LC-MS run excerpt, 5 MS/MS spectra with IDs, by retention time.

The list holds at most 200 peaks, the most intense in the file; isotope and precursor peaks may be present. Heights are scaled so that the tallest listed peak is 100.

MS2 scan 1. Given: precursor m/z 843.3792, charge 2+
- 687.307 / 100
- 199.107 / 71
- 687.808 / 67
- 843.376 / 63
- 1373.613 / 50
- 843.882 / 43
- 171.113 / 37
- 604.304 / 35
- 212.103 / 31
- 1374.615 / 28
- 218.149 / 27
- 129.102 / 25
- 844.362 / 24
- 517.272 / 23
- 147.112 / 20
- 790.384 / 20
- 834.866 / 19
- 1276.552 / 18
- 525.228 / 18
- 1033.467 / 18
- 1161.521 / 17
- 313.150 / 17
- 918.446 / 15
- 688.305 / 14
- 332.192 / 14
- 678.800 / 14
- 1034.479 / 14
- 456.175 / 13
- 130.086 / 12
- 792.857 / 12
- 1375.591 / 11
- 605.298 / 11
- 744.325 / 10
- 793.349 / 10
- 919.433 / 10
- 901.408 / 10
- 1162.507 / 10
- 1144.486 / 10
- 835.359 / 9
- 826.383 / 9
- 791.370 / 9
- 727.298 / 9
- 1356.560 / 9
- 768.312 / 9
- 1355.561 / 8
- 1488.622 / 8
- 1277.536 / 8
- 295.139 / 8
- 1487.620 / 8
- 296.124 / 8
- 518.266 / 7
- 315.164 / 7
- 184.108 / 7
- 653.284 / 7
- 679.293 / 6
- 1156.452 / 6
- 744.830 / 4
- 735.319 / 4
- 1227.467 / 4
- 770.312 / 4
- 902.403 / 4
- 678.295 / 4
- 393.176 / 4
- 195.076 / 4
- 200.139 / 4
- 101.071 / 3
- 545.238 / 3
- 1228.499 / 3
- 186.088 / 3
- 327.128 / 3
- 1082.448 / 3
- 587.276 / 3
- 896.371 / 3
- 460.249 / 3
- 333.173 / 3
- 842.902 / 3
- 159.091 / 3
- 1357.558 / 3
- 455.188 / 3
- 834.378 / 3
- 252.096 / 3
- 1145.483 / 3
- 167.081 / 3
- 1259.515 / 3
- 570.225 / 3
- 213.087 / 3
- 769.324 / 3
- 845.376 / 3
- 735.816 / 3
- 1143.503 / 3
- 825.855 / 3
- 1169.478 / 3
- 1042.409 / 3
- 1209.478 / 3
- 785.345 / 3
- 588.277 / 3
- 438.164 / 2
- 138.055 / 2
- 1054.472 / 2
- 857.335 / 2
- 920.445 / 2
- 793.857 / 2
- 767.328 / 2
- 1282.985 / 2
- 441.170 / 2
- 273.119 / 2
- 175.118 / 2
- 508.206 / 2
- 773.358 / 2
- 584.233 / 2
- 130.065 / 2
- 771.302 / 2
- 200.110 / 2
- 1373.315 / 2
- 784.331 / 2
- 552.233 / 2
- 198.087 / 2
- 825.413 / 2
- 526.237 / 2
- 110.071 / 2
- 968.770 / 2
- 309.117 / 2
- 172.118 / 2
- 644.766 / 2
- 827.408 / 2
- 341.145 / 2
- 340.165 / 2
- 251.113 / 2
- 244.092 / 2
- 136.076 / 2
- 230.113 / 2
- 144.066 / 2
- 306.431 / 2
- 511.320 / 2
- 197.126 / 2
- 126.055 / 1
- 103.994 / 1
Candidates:
- TPNPN[Deamidated]QDQWSGQNAK (confidence 0.95)
Explained intensity: 77%
Organism: Homo sapiens
Annotation: 101.071 [imm Q], 129.102 [y1-H2O], 130.086 [y1-NH3], 147.112 [y1], 159.091 [imm W], 171.113 [a2], 172.118 [a2 iso1], 184.108 [internal-PN-CO], 186.088 [internal-GQ], 199.107 [b2], 200.110 [b2 iso1], 200.139 [y2-H2O], 212.103 [internal-PN], 213.087 [internal-PN[Deamidated]], 218.149 [y2], 244.092 [internal-N[Deamidated]Q], 273.119 [internal-SGQ], 295.139 [b3-H2O], 296.124 [b3-NH3], 313.150 [b3], 315.164 [y3-NH3], 327.128 [internal-NPN[Deamidated]], 332.192 [y3], 341.145 [internal-PN[Deamidated]Q], 393.176 [b4-NH3], 455.188 [internal-NPN[Deamidated]Q], 460.249 [y4], 508.206 [b5-NH3], 517.272 [y5], 525.228 [b5], 584.233 [internal-PN[Deamidated]QDQ], 587.276 [y6-NH3], 588.277 [y6-NH3 iso1], 604.304 [y6], 653.284 [b6], 678.295 [y12-H2O^2], 678.800 [y12-NH3^2], 687.307 [y12^2], 687.808 [y12^2 iso1], 688.305 [y12^2 iso2], 735.319 [y13-H2O^2], 735.816 [y13-H2O^2 iso1], 744.325 [y13^2], 744.830 [y13^2 iso1], 768.312 [b7], 770.312 [internal-PN[Deamidated]QDQW], 773.358 [y7-NH3], 784.331 [y14-NH3^2], 790.384 [y7], 792.857 [y14^2], 834.378 [precursor-H2O^2], 834.866 [precursor-NH3^2], 843.376 [precursor^2], 843.882 [precursor^2 iso1], 896.371 [b8], 901.408 [y8-NH3], 918.446 [y8], 1033.467 [y9], 1034.479 [y9 iso1], 1082.448 [b9], 1143.503 [y10-H2O], 1144.486 [y10-NH3], 1145.483 [y10-NH3 iso1], 1161.521 [y10], 1169.478 [b10], 1209.478 [b11-NH3], 1259.515 [y11-NH3], 1276.552 [y11], 1373.613 [y12], 1374.615 [y12 iso1]

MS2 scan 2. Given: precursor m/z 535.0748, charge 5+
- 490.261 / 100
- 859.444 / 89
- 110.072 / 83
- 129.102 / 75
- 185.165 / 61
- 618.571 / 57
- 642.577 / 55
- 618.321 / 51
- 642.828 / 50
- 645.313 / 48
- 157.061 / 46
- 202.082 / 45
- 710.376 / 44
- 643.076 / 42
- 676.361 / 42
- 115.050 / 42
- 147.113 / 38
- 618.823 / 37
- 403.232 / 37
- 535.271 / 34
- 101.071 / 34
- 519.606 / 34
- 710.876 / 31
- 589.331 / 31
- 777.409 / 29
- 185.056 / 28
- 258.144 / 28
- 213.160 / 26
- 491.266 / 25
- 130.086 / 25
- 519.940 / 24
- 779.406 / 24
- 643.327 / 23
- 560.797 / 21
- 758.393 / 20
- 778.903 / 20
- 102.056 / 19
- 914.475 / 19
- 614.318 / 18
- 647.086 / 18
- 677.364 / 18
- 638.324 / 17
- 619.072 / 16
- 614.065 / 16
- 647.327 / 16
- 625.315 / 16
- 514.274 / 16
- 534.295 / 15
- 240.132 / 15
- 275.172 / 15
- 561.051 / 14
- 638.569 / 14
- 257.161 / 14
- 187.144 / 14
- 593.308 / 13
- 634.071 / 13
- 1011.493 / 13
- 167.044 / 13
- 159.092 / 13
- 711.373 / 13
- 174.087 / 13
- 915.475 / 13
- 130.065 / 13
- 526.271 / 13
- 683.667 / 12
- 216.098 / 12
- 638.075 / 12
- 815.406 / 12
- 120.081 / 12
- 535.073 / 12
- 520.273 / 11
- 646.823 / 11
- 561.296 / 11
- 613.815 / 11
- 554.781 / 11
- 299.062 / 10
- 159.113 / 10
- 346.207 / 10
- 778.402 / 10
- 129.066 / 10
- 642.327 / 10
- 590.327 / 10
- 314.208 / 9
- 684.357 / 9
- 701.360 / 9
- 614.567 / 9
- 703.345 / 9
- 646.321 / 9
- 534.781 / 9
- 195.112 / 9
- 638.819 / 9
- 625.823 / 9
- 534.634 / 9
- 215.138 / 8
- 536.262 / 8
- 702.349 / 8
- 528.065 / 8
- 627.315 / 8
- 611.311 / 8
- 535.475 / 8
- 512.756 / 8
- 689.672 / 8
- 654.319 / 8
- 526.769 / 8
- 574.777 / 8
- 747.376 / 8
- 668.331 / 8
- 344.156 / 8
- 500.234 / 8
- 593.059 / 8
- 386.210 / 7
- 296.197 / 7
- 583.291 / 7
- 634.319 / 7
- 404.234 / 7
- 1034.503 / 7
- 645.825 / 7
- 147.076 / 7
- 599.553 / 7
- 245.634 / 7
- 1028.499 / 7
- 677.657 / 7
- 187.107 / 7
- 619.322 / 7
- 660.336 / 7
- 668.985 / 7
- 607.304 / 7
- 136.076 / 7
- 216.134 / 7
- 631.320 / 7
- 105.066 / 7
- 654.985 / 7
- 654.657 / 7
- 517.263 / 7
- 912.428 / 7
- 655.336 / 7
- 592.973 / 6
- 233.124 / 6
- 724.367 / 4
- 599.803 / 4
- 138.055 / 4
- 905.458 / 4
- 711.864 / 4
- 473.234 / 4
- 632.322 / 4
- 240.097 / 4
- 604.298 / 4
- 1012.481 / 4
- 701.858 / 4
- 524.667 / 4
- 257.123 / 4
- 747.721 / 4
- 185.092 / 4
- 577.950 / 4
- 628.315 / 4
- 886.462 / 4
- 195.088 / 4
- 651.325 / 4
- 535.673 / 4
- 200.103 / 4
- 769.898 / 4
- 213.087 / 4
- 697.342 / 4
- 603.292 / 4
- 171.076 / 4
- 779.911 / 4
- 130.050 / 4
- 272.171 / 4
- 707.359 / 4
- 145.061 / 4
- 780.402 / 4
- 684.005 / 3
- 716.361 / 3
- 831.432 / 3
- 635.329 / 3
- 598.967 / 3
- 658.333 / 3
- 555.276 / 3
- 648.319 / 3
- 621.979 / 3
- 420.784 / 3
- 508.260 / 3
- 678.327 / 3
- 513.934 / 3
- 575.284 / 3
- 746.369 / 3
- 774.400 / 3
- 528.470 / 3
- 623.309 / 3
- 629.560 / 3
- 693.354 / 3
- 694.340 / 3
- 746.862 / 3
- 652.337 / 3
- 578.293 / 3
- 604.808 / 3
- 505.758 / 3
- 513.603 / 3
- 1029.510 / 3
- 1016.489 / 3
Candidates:
- SNTEERLWVHGLSKEQTSVSGAQK (confidence 0.99)
Explained intensity: 39%
Organism: Homo sapiens
Annotation: 101.071 [imm Q], 102.056 [imm E], 110.072 [imm H], 129.102 [y1-H2O], 130.086 [y1-NH3], 147.113 [y1], 159.092 [imm W], 174.087 [a2], 185.056 [b2-NH3], 202.082 [b2], 216.098 [internal-SGA], 245.634 [y5^2], 257.123 [internal-GAQ], 257.161 [y2-H2O], 258.144 [y2-NH3], 275.172 [y2], 344.156 [internal-SGAQ], 346.207 [y3], 403.232 [y4], 404.234 [y4 iso1], 473.234 [y5-NH3], 490.261 [y5], 491.266 [y5 iso1], 500.234 [b8-NH3^2], 519.606 [y15^3], 519.940 [y15^3 iso1], 520.273 [y15^3 iso2], 535.073 [precursor^5], 535.271 [precursor^5 iso1], 535.475 [precursor^5 iso2], 535.673 [precursor^5 iso3], 589.331 [y6], 625.315 [y12^2], 676.361 [y7], 677.364 [y7 iso1], 703.345 [b12-NH3^2], 710.376 [y14^2], 710.876 [y14^2 iso1], 711.373 [y14^2 iso2], 711.864 [b12^2], 746.369 [b13-H2O^2], 769.898 [y15-H2O^2], 777.409 [y8], 778.903 [y15^2], 779.406 [y15^2 iso1], 779.911 [y15^2 iso2], 905.458 [y9], 1016.489 [b8], 1034.503 [y10]

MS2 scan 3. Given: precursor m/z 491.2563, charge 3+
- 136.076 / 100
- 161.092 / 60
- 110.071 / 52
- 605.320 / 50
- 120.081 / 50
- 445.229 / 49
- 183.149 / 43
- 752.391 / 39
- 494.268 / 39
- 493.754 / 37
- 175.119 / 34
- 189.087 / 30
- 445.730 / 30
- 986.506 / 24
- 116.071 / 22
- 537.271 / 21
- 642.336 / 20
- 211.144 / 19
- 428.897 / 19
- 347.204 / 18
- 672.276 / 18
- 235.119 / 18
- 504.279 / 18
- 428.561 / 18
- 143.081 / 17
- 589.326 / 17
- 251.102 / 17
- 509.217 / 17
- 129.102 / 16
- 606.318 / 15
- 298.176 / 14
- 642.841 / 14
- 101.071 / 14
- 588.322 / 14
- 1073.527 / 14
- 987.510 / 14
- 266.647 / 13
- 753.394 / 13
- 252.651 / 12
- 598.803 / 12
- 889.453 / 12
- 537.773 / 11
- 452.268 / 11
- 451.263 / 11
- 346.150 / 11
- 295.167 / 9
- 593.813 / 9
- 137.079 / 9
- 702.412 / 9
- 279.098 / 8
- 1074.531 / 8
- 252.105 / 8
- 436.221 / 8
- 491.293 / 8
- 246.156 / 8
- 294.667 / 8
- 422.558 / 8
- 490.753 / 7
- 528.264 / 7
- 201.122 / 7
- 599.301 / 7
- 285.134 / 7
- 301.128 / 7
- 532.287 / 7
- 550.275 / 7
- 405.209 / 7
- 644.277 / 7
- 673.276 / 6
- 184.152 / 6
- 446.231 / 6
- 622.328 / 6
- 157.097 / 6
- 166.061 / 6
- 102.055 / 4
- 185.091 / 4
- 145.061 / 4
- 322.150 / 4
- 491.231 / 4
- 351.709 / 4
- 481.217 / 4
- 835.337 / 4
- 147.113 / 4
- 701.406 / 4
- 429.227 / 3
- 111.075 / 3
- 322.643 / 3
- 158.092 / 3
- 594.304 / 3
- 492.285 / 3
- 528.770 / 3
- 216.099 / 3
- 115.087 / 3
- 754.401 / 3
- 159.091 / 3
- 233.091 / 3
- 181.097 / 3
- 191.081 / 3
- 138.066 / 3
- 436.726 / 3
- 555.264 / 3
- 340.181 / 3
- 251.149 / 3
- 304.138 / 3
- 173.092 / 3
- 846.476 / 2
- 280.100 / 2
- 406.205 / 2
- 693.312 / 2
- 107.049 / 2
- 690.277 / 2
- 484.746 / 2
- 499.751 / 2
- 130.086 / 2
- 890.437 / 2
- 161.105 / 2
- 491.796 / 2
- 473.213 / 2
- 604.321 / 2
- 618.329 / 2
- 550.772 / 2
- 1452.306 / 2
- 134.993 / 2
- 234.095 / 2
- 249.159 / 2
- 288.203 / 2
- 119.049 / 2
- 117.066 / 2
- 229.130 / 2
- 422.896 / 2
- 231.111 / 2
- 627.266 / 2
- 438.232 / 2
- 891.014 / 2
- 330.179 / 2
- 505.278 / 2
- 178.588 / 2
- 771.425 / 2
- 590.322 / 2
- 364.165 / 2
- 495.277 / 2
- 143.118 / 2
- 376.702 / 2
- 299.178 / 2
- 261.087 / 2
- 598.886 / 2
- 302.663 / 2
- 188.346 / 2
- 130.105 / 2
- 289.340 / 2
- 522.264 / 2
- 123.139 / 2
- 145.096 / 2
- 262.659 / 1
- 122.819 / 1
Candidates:
- TSPISPHFTVTER (confidence 0.99)
Explained intensity: 56%
Organism: Homo sapiens
Annotation: 102.055 [imm E], 110.071 [imm H], 111.075 [imm H iso1], 120.081 [imm F], 157.097 [internal-SP-CO], 158.092 [y1-NH3], 161.092 [a2], 175.119 [y1], 183.149 [internal-PI-CO], 184.152 [internal-PI-CO iso1], 185.091 [internal-SP], 189.087 [b2], 201.122 [internal-IS], 211.144 [internal-PI], 235.119 [internal-PH], 285.134 [internal-HF], 298.176 [internal-SPI], 299.178 [internal-SPI iso1], 304.138 [internal-SPH-H2O], 322.150 [internal-SPH], 376.702 [y6^2], 405.209 [y3], 428.561 [y11^3], 428.897 [y11^3 iso1], 436.221 [y7-H2O^2], 436.726 [y7-H2O^2 iso1], 445.229 [y7^2], 445.730 [y7^2 iso1], 446.231 [y7^2 iso2], 484.746 [b9^2], 493.754 [y8^2], 504.279 [y4], 505.278 [y4 iso1], 528.264 [y9-H2O^2], 528.770 [y9-H2O^2 iso1], 532.287 [internal-PISPH], 537.271 [y9^2], 537.773 [y9^2 iso1], 593.813 [y10^2], 605.320 [y5], 606.318 [y5 iso1], 642.336 [y11^2], 642.841 [y11^2 iso1], 752.391 [y6], 753.394 [y6 iso1], 754.401 [y6 iso2], 889.453 [y7], 986.506 [y8], 987.510 [y8 iso1], 1073.527 [y9], 1074.531 [y9 iso1]

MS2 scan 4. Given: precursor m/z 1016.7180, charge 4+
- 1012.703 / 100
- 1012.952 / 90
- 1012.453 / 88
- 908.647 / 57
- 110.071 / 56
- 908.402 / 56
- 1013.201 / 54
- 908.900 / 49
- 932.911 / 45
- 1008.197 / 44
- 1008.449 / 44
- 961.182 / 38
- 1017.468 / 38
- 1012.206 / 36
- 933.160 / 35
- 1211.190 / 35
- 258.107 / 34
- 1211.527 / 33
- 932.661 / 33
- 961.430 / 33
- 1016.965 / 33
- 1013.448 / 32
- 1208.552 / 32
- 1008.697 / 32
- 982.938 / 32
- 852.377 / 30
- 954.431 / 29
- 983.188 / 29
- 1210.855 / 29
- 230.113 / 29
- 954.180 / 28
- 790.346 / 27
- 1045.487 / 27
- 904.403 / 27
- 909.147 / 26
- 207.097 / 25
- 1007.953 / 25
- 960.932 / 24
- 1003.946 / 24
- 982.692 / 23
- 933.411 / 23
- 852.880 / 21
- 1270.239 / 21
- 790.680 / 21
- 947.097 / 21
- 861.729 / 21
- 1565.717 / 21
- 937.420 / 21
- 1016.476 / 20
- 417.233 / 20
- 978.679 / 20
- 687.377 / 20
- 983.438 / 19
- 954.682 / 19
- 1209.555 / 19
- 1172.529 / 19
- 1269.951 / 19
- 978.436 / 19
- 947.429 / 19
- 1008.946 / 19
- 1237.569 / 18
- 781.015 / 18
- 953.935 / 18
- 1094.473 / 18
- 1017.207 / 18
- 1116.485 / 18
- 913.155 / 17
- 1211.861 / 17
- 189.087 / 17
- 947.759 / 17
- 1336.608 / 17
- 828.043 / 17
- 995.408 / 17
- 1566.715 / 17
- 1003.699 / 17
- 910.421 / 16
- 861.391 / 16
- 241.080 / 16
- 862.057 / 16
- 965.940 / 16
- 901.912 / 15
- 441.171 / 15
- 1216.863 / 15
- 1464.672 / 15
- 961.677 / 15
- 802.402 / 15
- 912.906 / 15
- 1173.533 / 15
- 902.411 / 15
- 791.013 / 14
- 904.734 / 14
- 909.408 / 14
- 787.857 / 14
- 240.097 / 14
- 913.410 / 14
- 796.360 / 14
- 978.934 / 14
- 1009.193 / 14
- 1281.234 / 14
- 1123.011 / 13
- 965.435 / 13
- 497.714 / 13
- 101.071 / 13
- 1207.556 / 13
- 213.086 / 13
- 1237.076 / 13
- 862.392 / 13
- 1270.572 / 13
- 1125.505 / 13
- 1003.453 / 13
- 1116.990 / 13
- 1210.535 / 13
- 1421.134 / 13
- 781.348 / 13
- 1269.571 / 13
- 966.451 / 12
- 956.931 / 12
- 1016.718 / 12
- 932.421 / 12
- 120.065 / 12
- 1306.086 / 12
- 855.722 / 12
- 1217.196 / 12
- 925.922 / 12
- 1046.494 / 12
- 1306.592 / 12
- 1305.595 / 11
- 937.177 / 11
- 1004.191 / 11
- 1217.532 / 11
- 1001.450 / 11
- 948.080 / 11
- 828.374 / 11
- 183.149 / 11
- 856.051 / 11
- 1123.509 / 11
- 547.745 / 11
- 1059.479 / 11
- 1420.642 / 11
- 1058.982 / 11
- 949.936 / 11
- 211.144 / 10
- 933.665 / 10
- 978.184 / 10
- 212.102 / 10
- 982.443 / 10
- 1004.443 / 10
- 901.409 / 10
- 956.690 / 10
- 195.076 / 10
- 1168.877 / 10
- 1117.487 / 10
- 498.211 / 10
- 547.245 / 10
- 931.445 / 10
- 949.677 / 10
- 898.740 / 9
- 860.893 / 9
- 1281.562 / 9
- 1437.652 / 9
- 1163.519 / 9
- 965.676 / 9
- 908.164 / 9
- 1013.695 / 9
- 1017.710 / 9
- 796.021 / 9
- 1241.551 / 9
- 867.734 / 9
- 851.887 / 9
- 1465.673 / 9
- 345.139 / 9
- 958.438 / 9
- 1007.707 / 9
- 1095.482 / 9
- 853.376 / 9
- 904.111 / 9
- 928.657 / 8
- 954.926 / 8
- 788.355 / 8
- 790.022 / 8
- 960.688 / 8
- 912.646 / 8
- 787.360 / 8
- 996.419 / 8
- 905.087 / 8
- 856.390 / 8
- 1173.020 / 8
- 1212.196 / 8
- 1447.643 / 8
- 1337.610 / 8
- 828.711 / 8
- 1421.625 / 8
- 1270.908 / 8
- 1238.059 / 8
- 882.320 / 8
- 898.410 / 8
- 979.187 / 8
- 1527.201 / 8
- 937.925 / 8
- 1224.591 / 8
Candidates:
- QESSESHNIVITEHEVAQDDHLTQQYNEDRNPIST (confidence 0.99)
Explained intensity: 44%
Organism: Homo sapiens
Annotation: 101.071 [a1], 110.071 [imm H], 120.065 [y1], 183.149 [internal-PI-CO], 189.087 [y2-H2O], 207.097 [y2], 211.144 [internal-PI], 212.102 [internal-NP], 230.113 [a2], 240.097 [b2-H2O], 241.080 [b2-NH3], 258.107 [b2], 345.139 [b3], 417.233 [y4], 441.171 [b8-H2O^2], 497.714 [b9-H2O^2], 498.211 [b9-H2O^2 iso1], 547.245 [b10-H2O^2], 547.745 [b10-NH3^2], 687.377 [y6], 787.360 [b14-H2O^2], 787.857 [b14-NH3^2], 788.355 [b14-NH3^2 iso1], 796.021 [b21^3], 796.360 [b21^3 iso1], 802.402 [y7], 851.887 [b15-H2O^2], 852.377 [b15-NH3^2], 852.880 [b15-NH3^2 iso1], 853.376 [b15-NH3^2 iso2], 860.893 [b15^2], 861.391 [b15^2 iso1], 882.320 [b8-NH3], 901.409 [b16-H2O^2], 901.912 [b16-NH3^2], 902.411 [b16-NH3^2 iso1], 910.421 [b16^2], 931.445 [y8], 937.420 [b17-NH3^2], 937.925 [b17-NH3^2 iso1], 956.931 [y16-H2O^2], 995.408 [b9-NH3], 996.419 [b9-NH3 iso1], 1001.450 [b18-NH3^2], 1012.206 [precursor-H2O^4], 1012.453 [precursor-NH3^4], 1012.703 [precursor-NH3^4 iso1], 1012.952 [precursor-NH3^4 iso2], 1013.201 [precursor-NH3^4 iso3], 1016.718 [precursor^4], 1016.965 [precursor^4 iso1], 1017.207 [precursor^4 iso2], 1045.487 [y9], 1046.494 [y9 iso1], 1058.982 [b19-NH3^2], 1059.479 [b19-NH3^2 iso1], 1094.473 [b10-NH3], 1095.482 [b10-NH3 iso1], 1116.485 [b20-NH3^2], 1116.990 [b20-NH3^2 iso1], 1117.487 [b20-NH3^2 iso2], 1123.011 [y19^2], 1123.509 [y19^2 iso1], 1163.519 [y20-H2O^2], 1172.529 [y20^2], 1207.556 [b11-NH3], 1208.552 [y10], 1209.555 [y10 iso1], 1224.591 [b11], 1237.076 [y21^2], 1237.569 [y21^2 iso1], 1241.551 [b22-NH3^2], 1269.571 [y33^3], 1305.595 [y22^2], 1306.086 [y22^2 iso1], 1306.592 [y22^2 iso2], 1336.608 [y11], 1337.610 [y11 iso1], 1420.642 [y24^2], 1421.134 [y24^2 iso1], 1421.625 [y24^2 iso2], 1437.652 [b13-NH3], 1447.643 [y12-NH3], 1464.672 [y12], 1465.673 [y12 iso1], 1565.717 [y13], 1566.715 [y13 iso1]

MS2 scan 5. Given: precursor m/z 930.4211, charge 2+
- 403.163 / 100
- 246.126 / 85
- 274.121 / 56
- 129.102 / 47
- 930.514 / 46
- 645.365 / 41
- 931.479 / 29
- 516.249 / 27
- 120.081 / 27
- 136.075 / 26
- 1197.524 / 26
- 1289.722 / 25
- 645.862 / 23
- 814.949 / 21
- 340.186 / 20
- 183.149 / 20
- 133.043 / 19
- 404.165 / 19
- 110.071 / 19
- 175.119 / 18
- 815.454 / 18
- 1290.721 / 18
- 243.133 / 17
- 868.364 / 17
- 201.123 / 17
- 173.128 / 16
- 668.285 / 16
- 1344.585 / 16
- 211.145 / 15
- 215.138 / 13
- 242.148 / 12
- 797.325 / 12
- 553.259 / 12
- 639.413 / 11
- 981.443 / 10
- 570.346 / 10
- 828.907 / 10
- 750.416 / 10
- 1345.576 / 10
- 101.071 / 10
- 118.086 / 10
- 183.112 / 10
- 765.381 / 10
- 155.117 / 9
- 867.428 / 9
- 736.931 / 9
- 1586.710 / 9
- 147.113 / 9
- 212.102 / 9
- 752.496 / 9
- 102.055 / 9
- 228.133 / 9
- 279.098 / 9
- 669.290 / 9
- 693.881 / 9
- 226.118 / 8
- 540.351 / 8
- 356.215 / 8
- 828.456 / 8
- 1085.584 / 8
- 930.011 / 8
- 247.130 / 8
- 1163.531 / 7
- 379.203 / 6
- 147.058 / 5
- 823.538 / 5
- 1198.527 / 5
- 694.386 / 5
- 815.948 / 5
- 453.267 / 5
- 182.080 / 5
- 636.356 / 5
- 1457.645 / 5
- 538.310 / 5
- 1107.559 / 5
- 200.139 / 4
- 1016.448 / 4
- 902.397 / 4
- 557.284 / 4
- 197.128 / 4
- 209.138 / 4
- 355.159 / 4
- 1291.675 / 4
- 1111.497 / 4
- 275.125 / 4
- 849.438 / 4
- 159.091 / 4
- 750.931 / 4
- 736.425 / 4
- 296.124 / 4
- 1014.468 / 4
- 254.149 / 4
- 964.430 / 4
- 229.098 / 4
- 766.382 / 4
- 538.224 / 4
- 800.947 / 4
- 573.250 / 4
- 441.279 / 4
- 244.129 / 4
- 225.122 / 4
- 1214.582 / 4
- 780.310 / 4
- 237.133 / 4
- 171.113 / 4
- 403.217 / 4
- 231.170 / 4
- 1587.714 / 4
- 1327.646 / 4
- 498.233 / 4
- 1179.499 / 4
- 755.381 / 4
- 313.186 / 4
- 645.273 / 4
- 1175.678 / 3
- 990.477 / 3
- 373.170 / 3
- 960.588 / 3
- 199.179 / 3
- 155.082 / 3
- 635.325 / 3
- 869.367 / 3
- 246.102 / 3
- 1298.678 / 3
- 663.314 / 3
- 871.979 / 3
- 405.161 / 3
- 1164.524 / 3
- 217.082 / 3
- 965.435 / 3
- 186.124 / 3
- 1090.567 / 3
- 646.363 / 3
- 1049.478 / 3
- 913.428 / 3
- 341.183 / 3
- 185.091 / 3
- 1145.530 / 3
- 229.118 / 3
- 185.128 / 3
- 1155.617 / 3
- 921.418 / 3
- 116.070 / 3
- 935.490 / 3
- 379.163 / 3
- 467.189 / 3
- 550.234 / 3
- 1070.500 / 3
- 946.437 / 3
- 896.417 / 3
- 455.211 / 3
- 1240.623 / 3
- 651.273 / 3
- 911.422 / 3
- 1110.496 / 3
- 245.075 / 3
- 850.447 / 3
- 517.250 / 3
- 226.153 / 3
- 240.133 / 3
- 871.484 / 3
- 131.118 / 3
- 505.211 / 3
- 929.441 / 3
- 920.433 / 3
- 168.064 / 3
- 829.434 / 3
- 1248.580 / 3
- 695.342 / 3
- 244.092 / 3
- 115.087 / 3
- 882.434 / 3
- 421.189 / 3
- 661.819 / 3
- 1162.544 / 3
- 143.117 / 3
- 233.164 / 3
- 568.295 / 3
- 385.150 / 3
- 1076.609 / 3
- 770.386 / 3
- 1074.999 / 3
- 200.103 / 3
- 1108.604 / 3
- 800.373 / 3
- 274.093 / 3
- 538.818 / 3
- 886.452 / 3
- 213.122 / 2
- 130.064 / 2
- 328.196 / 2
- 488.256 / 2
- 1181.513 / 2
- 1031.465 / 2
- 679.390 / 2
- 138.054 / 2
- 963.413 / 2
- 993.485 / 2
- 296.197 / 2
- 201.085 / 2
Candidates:
- C[Carbamidomethyl]LELFSELAEDKENY (confidence 0.99)
Explained intensity: 39%
Organism: Homo sapiens
Annotation: 102.055 [imm E], 120.081 [imm F], 133.043 [a1], 136.075 [imm Y], 182.080 [y1], 185.128 [internal-LA], 201.085 [internal-AE], 215.138 [internal-LE-CO], 217.082 [internal-SE], 225.122 [internal-LE-H2O], 243.133 [internal-LE], 244.092 [internal-EN], 244.129 [internal-DK], 245.075 [internal-ED], 246.126 [a2], 247.130 [a2 iso1], 274.121 [b2], 275.125 [b2 iso1], 279.098 [y2-NH3], 296.124 [y2], 355.159 [internal-EDK-H2O], 356.215 [internal-LEL], 373.170 [internal-EDK], 385.150 [b3-H2O], 403.163 [b3], 404.165 [b3 iso1], 498.233 [b4-H2O], 516.249 [b4], 517.250 [b4 iso1], 553.259 [y4], 663.314 [b5], 668.285 [y5], 669.290 [y5 iso1], 780.310 [y6-NH3], 797.325 [y6], 868.364 [y7], 869.367 [y7 iso1], 921.418 [precursor-H2O^2], 964.430 [y8-NH3], 965.435 [y8-NH3 iso1], 981.443 [y8], 1110.496 [y9], 1179.499 [y10-H2O], 1197.524 [y10], 1198.527 [y10 iso1], 1344.585 [y11], 1586.710 [y13], 1587.714 [y13 iso1]

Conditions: Sampled organism(s): Homo sapiens. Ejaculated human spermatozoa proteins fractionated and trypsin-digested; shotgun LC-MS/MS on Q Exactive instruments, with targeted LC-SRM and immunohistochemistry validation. Sample details: material: ejaculated spermatozoa. Frag. method: HCD.